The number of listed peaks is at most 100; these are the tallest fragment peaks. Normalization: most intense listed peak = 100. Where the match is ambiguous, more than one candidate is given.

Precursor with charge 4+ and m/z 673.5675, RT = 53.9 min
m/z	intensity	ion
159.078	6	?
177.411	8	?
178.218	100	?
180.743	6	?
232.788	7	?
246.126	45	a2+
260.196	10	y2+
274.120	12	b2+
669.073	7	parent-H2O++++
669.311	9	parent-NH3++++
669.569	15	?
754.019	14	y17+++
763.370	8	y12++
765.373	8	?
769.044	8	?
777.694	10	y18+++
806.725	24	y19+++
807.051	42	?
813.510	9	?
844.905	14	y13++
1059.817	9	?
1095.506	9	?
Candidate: C[Carbamidomethyl]LSAAEEK[GG]YSQKEDKYEEEIK
Probability correct: 0.85
Lower-ranked matches: something unlisted 0.15
Elemental formula: C114H179N29O44S; Error: +1.0 ppm; Bonds covered: 6 of 20; Observed mass: 2690.241 Da; Order taken from the database: C1-L2, A5-K8, S10-E19, I20-K21

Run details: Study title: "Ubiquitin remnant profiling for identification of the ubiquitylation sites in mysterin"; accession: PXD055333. The sample derives from Homo sapiens. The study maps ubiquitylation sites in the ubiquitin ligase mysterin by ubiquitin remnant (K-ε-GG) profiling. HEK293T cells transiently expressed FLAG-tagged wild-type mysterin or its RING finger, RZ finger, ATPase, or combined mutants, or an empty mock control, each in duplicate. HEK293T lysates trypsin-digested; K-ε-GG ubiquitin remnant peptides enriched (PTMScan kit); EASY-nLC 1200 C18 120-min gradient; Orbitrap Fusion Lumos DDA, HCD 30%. Conditions of this sample: strain: HEK293T; material: cells; extract: K-ε-GG ubiquitin remnant peptide enrichment. Proteolysis was carried out with trypsin. Instrument used: Orbitrap Fusion Lumos. Fragmentation used: HCD.